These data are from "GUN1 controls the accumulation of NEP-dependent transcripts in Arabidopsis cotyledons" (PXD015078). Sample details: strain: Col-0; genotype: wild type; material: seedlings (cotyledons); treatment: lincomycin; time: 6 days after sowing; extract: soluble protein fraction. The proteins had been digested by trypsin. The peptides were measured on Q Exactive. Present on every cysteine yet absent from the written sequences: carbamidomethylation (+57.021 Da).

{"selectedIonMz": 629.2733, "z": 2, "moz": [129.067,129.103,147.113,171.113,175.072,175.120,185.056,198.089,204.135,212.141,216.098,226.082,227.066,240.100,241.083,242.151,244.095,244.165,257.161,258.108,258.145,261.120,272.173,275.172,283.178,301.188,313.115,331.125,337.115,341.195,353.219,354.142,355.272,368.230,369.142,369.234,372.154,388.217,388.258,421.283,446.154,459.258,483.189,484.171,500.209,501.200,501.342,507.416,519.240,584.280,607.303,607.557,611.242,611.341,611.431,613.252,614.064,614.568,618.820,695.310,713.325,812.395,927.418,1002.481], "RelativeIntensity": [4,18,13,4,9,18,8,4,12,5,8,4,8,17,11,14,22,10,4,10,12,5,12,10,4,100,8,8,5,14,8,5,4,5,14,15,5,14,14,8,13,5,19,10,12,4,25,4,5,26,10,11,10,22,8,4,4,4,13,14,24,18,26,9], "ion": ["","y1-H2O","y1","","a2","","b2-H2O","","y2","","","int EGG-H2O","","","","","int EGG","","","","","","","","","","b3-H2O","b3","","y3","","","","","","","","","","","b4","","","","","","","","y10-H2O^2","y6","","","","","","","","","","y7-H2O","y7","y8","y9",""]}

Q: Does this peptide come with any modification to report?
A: No modification to report.

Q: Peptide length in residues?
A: The peptide has 12 residues.

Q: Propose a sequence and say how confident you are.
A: {"DSQDVEGGEHGK": "very strong"}

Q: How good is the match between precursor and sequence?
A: Using the theoretical m/z of 629.2707, one obtains an error of +4.1 ppm.